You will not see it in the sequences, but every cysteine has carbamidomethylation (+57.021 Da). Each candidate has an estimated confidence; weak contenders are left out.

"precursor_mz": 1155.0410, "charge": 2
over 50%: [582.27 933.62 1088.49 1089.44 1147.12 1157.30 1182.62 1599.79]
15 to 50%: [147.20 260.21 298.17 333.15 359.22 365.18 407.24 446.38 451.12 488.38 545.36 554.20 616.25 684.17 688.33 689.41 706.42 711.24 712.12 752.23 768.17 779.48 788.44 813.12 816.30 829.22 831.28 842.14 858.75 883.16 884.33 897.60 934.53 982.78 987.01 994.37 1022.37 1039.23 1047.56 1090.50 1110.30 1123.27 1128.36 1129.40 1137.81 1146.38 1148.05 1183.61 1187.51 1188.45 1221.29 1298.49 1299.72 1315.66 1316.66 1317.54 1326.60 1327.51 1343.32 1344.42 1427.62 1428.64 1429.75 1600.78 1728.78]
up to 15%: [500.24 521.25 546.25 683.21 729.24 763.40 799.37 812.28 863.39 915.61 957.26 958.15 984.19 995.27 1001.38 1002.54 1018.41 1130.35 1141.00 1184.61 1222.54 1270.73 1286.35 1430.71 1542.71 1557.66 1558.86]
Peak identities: 260.21 = y2, 359.22 = y3, 688.33 = y6, 1088.49 = y10, 1187.51 = y11, 1315.66 = y12, 1428.64 = y13, 1557.66 = y14, 779.48 = y14^2+, 451.12 = b4, 752.23 = b7, 994.37 = b9, 1221.29 = b11, 1146.38 = prec-H2O^2+, 689.41 = y6 iso1, 995.27 = b9 iso1, 1429.75 = y13 iso1
Call: SEM(+15.99)SGDEELQVGDEVSLEVIK (prob. 0.90)
Modifications: oxidation on M3
Monoisotopic mass: 2308.0628 Da
Protein match: S1 RNA binding domain protein (HMPREF0389_01731, E8RKC9)
Precursor neutral mass: 2308.067 Da

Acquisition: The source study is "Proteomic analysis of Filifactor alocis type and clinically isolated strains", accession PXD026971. Biological source: Filifactor alocis. Recorded for this sample: material: cells; medium: fastidious anaerobe agar; time: 3 days; extract: tryptic digest (PreOmics iST). The protein sample was treated with trypsin for digestion. Tandem mass spectra were obtained on Orbitrap Fusion by means of HCD fragmentation. The fragment scans are low resolution (about ±0.5 m/z).